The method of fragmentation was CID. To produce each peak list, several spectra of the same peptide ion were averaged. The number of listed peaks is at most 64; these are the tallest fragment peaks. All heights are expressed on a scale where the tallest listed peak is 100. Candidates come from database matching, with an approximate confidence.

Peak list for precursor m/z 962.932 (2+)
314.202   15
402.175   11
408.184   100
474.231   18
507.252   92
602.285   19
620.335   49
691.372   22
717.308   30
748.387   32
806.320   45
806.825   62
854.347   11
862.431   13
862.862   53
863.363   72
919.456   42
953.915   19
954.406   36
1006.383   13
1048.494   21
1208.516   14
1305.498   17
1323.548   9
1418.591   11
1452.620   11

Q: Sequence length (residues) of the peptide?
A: Its length is 17 residues.

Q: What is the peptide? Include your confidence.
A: SILC[+57.0215]QDC[+57.0215]EGNGAIVC[+57.0215]TK
Probability: 99%

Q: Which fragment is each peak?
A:
y3 408.184
y4 507.252
y5 620.335
y6 691.372
y7 748.387
y8 862.431
y9 919.456
y10 1048.494
y11 1208.516
y12 1323.548
y14(2+) 806.320
y15(2+) 862.862
b3 314.202
b4 474.231
b5 602.285
b6 717.308
b8 1006.383
b12 1305.498
b13 1418.591
y15-NH3(2+) 854.347
parent-H2O(2+) 953.915
parent-NH3(2+) 954.406
internal-LC[+57.0215]Q 402.175
y14(2+) iso1 806.825
y15(2+) iso1 863.363